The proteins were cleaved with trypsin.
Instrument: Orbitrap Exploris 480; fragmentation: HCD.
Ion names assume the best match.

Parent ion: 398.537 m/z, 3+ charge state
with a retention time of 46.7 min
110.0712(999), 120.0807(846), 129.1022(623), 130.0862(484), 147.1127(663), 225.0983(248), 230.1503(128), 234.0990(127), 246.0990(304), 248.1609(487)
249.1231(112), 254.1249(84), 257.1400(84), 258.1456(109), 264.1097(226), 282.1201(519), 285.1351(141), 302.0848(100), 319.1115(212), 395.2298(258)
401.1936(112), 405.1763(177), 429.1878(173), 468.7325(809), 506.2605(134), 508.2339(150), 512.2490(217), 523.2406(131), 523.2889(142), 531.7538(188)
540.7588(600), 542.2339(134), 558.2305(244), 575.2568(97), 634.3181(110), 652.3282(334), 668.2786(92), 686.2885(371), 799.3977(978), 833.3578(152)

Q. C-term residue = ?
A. Lysine (K)

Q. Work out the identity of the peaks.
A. 110.07 = immonium H | 120.08 = immonium F | 129.10 = y1-H2O | 130.09 = y1-NH3 | 147.11 = y1 | 225.10 = int(SH) | 230.15 = a3 | 248.16 = y2 | 249.12 = int(FT) | 257.14 = int(HF-CO) | 258.15 = b3 | 264.11 = int(GSH-H2O) | 282.12 = int(GSH) | 285.14 = int(HF) | 395.23 = y3 | 405.18 = int(FEQ) | 429.19 = int(GSHF) | 468.73 = y7^2+ | 506.26 = y4-NH3 | 512.25 = y8^2+ | 523.29 = y4 | 531.75 = y9-H2O^2+ | 540.76 = y9^2+ | 542.23 = int(HFEQ) | 634.32 = y5-H2O | 652.33 = y5 | 799.40 = y6

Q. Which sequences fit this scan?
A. LGSHFEQFTK
How sure: very high
Other candidates: n/a